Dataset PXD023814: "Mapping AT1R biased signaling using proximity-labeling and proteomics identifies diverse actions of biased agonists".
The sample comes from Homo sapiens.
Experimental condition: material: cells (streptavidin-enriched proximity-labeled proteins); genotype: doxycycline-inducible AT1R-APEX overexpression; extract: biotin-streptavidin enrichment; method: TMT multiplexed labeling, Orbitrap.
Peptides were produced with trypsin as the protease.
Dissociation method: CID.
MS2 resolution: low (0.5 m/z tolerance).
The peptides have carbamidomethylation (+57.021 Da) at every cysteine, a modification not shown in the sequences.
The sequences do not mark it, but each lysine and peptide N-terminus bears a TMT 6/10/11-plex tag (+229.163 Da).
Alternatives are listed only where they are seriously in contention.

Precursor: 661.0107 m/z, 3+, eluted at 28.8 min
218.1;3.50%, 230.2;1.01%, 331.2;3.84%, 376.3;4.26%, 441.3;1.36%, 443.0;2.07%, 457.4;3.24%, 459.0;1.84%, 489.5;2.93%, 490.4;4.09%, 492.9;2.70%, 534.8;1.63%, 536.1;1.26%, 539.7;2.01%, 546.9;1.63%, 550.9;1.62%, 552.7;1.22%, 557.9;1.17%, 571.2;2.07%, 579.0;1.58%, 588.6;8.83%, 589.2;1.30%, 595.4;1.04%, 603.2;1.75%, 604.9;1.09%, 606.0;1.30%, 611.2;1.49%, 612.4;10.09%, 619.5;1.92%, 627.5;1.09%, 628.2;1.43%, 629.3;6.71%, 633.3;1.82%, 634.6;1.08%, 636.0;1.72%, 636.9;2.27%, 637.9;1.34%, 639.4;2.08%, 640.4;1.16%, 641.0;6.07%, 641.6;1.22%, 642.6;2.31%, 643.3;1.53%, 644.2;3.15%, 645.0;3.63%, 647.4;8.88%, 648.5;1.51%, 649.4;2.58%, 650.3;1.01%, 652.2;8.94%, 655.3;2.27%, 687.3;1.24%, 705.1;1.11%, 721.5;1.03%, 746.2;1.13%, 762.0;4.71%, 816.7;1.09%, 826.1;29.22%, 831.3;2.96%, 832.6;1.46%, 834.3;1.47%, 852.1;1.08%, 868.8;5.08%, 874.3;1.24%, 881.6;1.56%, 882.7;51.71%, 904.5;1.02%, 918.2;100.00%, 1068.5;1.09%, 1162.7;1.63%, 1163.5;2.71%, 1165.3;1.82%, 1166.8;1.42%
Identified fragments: y2 (218.1), y3 (331.2), b7(2+) (492.9), b9(2+) (636.9), p-H2O(3+) (655.3), b11(2+) (762.0), b12(2+) (826.1), b13(2+) (882.7), b14(2+) (918.2)
Candidate: QQVDNVAQCHIQLAQ (almost certain)
Modified residues: only the fixed ones
Chemical formula: C80[13C]4H138N25[15N]O27S
Monoisotopic mass: 1980.0050 Da
Share of listed intensity explained: 57%
From protein: Proline-serine-threonine phosphatase-interacting protein 2 (PSTPIP2, Q9H939)
Position in protein: 82-96
Organism: Homo sapiens
Peptide ends: one end was not made by the enzyme